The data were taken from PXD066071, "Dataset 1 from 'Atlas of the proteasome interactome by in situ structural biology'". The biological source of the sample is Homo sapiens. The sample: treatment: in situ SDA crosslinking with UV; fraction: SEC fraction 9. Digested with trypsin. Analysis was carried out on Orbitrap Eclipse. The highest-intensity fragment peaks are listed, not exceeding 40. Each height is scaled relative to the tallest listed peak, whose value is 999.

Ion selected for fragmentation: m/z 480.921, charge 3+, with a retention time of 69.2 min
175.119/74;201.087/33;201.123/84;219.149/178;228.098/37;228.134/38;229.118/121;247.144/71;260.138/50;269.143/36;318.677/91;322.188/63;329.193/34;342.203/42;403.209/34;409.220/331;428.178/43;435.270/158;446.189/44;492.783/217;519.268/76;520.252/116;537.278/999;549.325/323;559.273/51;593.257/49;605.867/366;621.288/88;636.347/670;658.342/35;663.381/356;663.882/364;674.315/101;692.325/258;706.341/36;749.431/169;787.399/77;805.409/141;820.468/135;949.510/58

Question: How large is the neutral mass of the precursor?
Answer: 1439.741 Da, which is the difference m/z − 1.00728 multiplied by 3.

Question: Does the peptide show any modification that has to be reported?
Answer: No, none.

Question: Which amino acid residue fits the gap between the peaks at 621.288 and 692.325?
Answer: The separation is 71.037, consistent with alanine (A) at residue mass 71.037.

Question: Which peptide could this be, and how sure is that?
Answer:
1. VFSSAEALVQSFR, probability 99%

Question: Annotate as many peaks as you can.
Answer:
537.278	y4
636.347	y5
409.220	y3
692.325	b7
219.149	a2
749.431	y6
805.409	b8
820.468	y7
520.252	y4-NH3
674.315	b7-H2O
318.677	y5^2
621.288	b6
787.399	b8-H2O
519.268	y4-H2O
175.119	y1
247.144	b2
322.188	y2
949.510	y8
260.138	y4-H2O^2
228.134	VQ internal
269.143	y4^2
201.087	AE internal